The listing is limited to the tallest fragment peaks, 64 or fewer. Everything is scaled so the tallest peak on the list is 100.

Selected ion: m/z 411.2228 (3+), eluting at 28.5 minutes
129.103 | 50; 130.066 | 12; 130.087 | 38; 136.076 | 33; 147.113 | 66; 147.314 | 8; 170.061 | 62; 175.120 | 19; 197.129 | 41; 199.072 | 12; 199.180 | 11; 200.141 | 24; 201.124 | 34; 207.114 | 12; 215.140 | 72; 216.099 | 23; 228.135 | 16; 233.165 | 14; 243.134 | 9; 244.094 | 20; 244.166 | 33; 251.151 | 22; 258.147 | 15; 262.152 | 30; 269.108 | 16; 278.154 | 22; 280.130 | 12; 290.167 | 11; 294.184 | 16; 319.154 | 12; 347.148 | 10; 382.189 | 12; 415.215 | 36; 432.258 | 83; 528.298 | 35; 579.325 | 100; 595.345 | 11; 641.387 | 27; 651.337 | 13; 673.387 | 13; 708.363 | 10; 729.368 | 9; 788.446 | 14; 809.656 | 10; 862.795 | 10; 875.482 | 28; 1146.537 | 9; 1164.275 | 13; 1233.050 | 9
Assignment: INESFIIHMK
Posterior probability: 99%
Theoretical neutral mass: 1230.6431 Da
Mass error: +2.8 ppm
Explained intensity: 30%
Bond coverage: 8 of 9
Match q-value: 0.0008
Neutral mass: 1230.647 Da
Peaks accounted for:
y1-H2O+ 129.10
y1-NH3+ 130.09
y1+ 147.11
a2+ 200.14
b2+ 228.14
y2+ 278.15
internal IHM 382.19
y3+ 415.22
y4+ 528.30
y5+ 641.39
y6+ 788.45
y7+ 875.48

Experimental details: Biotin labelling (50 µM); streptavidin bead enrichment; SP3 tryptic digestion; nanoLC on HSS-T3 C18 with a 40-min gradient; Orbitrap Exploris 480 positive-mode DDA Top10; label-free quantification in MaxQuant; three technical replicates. Sample conditions: organism: Plasmodium falciparum; strain: NF54; extract: streptavidin pull-down of biotinylated proteins; method: nanoLC-MS/MS Orbitrap Exploris 480 DDA positive mode. Digestion protease: trypsin. Tandem mass spectra were obtained by HCD.